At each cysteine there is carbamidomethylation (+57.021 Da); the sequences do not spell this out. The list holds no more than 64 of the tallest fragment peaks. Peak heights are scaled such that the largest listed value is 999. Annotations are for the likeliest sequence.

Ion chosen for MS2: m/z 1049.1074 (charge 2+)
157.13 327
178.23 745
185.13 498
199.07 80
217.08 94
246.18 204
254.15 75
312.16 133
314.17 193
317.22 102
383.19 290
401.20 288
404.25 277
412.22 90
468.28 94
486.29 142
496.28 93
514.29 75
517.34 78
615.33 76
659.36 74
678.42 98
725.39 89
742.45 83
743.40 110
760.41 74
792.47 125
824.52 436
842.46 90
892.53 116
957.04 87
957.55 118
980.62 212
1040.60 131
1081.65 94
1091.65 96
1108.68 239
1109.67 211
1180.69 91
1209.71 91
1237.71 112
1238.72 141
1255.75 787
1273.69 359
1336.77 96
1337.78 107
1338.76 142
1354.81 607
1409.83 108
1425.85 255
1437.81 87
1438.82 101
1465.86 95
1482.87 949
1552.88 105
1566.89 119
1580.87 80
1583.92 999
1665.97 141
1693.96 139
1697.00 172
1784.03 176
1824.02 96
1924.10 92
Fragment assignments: 246.18 is y2; 317.22 is y3; 404.25 is y4; 517.34 is y5; 824.52 is y8; 980.62 is y9; 1108.68 is y10; 1255.75 is y11; 1354.81 is y12; 1425.85 is y13; 1482.87 is y14; 1583.92 is y15; 792.47 is y15^2+; 1697.00 is y16; 1784.03 is y17; 892.53 is y17^2+; 957.04 is y18^2+; 185.13 is b2; 314.17 is b3; 401.20 is b4; 514.29 is b5; 615.33 is b6; 743.40 is b8; 842.46 is b9; 1273.69 is b12; 1580.87 is b15; 1693.96 is b16; 1091.65 is y10-17; 1238.72 is y11-17; 1337.78 is y12-17; 1465.86 is y14-17; 1566.89 is y15-17; 383.19 is b4-18; 496.28 is b5-18; 725.39 is b8-18; 157.13 is a2; 486.29 is a5; 1552.88 is a15; 1665.97 is a16; 1040.60 is precursor-17^2+; 199.07 is int. ES-18; 217.08 is int. ES; 957.55 is y18^2+ 13C
Proposed peptides:
- ALESLTGAVFQRPPLISAVK | 99%
Chemical formula: C96H161N25O27; Error: +0.4 ppm; Intensity explained: 78%; Measured neutral mass: 2096.200 Da

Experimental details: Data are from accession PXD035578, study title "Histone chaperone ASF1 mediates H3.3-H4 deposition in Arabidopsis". Sample: Arabidopsis thaliana. Experimental condition: strain: Col-0; method: IP-MS, 140 min gradient, Orbitrap. The digest was prepared with trypsin. Tandem mass spectra were obtained by HCD.